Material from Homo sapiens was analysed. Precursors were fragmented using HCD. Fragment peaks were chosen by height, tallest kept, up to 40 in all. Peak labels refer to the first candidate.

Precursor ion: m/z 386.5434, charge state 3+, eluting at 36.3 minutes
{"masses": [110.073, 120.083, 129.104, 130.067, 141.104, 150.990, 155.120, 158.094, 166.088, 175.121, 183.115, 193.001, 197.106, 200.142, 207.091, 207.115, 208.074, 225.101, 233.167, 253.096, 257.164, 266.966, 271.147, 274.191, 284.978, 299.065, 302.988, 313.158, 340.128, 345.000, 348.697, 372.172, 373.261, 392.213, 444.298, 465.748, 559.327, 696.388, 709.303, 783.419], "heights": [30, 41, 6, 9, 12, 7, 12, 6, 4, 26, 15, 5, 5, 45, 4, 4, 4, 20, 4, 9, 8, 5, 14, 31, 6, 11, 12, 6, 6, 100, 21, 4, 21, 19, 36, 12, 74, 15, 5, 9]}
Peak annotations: y1 +R (175.121); y2 +V (274.191); y3 +V (373.261); y4 +A (444.298); y5 +D (559.327); y6 +H (696.388); y6^2 (348.697); y7 +S (783.419); y7^2 (392.213); y8^2 +F (465.748); y1-NH3 (158.094); y2-NH3 (257.164); a2 (200.142); int(SH-CO) (197.106); int(SH-H2O) (207.091); int(SH) (225.101); int(HD) (253.096); int(SHD) (340.128); int(FSH) (372.172); immonium H (110.073); immonium F (120.083)
Leading candidate: NLFSHDAVVR (0.99)
Modified residues: none
Chemical formula: C51H80N16O15
Precursor mass error: +8.2 ppm
Explained intensity: 65%
Neutral mass: 1156.608 Da
Stretches of unproven order: N1-L2